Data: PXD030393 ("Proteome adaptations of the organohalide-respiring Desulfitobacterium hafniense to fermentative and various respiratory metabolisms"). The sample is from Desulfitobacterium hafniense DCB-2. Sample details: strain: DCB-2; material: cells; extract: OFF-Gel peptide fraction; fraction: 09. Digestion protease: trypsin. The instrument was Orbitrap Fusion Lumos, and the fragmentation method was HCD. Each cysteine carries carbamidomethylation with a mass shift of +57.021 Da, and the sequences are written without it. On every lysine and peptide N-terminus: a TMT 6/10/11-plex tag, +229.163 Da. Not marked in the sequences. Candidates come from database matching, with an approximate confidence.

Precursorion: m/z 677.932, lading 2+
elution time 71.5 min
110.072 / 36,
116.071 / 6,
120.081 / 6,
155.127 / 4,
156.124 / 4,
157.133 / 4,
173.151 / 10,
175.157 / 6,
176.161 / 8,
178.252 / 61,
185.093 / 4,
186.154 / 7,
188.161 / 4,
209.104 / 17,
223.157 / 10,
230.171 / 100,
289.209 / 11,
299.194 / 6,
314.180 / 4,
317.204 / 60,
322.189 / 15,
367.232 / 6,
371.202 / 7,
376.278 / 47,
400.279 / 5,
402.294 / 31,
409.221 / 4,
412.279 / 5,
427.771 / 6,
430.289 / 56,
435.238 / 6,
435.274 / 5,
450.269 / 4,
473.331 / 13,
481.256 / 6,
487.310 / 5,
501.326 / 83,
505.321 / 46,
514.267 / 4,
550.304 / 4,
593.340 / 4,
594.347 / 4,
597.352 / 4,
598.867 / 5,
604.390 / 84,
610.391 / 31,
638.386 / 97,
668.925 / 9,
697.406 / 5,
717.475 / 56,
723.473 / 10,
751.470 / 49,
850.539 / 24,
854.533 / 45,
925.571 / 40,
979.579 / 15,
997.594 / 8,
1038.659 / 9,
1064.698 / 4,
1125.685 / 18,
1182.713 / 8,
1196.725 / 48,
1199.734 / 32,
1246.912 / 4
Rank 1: SIAHIVEK, 99%
Modifications: only the fixed ones
Calculated mass: 1353.8386 Da
Explained intensity: 76%
Bonds covered: 7 of 7
Organism: Desulfitobacterium hafniense
Fragment ions:
| m/z | ion |
|---|---|
| 110.072 | imm(H) |
| 209.104 | internal-AH |
| 230.171 | whole tag |
| 289.209 | a1 |
| 317.204 | b1 |
| 322.189 | internal-IAH |
| 367.232 | b5-H2O++ |
| 376.278 | y1 |
| 402.294 | a2 |
| 412.279 | b2-H2O |
| 427.771 | y5++ |
| 430.289 | b2 |
| 435.274 | internal-IAHI |
| 473.331 | a3 |
| 487.310 | y2-H2O |
| 501.326 | b3 |
| 505.321 | y2 |
| 604.390 | y3 |
| 610.391 | a4 |
| 638.386 | b4 |
| 668.925 | precursor-H2O++ |
| 717.475 | y4 |
| 723.473 | a5 |
| 751.470 | b5 |
| 850.539 | b6 |
| 854.533 | y5 |
| 925.571 | y6 |
| 979.579 | b7 |
| 1038.659 | y7 |